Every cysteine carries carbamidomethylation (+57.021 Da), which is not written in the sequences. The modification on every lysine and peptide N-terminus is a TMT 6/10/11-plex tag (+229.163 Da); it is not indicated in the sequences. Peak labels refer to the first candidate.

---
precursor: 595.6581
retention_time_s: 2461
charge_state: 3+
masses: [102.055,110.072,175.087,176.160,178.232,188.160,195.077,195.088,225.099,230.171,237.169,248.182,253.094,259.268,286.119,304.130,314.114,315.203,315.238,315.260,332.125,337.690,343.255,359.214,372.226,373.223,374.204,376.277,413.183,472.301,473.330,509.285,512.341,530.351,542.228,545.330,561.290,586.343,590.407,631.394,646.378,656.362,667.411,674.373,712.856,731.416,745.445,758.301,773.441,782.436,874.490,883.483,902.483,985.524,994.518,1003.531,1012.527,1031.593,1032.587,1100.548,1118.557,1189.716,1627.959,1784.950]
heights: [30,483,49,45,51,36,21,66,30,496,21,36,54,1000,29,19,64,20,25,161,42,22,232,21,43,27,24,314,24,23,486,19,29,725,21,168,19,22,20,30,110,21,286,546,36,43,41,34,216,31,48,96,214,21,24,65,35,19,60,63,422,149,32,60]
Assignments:
102.055 → immonium E
110.072 → immonium H
195.088 → internal HG
225.099 → internal DH-CO
230.171 → intact tag
237.169 → y2(2+)
253.094 → internal DH
304.130 → internal W(ox)E-CO
314.114 → internal W(ox)E-H2O
315.260 → a1
332.125 → internal W(ox)E
343.255 → b1
376.277 → y1
473.330 → y2
512.341 → y3-H2O
530.351 → y3
545.330 → b2
646.378 → a3
656.362 → b3-H2O
667.411 → y4
674.373 → b3
712.856 → y10-H2O(2+)
745.445 → a4
773.441 → b4
782.436 → y5
874.490 → a5
883.483 → y6
902.483 → b5
985.524 → b6-H2O
994.518 → y7-H2O
1003.531 → b6
1012.527 → y7
1100.548 → b7-H2O
1118.557 → b7
Putative IDs:
* IW(ox)EVETDHGPK [fairly high]
Formula: C75[13C]8H127N17[15N]2O24; Theoretical neutral mass: 1783.9510 Da; Precursor error: +0.8 ppm; Bond coverage: 10 of 10; Protein: Spore coat protein S (cotS, P46914); Species: Bacillus subtilis; Observed mass: 1783.952 Da

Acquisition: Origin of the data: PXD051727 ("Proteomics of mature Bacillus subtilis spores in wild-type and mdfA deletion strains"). Organism of origin: Bacillus subtilis PY79. Cleavage enzyme: trypsin. Instrument of acquisition: Orbitrap Fusion.